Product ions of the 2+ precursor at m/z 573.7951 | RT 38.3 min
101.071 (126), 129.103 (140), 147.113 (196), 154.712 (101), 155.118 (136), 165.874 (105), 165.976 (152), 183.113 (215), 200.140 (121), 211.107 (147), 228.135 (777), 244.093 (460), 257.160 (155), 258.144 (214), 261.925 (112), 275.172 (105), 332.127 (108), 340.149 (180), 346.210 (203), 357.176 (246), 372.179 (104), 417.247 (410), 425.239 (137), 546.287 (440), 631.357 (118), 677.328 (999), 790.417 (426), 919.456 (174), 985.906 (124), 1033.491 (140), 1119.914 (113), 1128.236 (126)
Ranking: {"LNELMEAAQK": 0.99}
Molecular formula: C48H83N13O17S | Calculated mass: 1145.5751 Da | Precursor mass error: +0.5 ppm | Share of listed intensity explained: 79% | Order not shown by the fragments: none
Annotation: Imm-Q 101.071; y1-H2O 129.103; y1 147.113; a2 200.140; b2-NH3 211.107; b2 228.135; int(NE) 244.093; y2-H2O 257.160; y2-NH3 258.144; y2 275.172; int(MEA) 332.127; b3-NH3 340.149; y3 346.210; b3 357.176; y4 417.247; y5 546.287; y6 677.328; y7 790.417; y8 919.456; y9 1033.491

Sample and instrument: The sample material stems from Bacillus amyloliquefaciens. Digestion protease: trypsin. Tandem mass spectra were obtained on Q Exactive.